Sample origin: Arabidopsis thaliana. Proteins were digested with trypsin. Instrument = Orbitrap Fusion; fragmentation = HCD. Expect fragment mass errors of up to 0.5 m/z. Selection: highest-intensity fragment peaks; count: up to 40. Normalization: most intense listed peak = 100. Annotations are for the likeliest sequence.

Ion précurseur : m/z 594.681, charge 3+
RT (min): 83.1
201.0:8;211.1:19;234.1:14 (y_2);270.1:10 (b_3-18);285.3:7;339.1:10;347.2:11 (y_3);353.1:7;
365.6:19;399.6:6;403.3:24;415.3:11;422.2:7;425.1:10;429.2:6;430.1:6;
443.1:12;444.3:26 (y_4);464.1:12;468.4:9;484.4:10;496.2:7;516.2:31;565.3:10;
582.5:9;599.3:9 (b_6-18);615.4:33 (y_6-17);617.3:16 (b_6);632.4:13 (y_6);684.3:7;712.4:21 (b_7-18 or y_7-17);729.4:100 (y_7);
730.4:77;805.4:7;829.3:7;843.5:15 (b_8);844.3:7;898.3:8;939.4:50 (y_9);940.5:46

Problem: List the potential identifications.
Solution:
1. SSLLTDLLPLPSTPISK (0.99)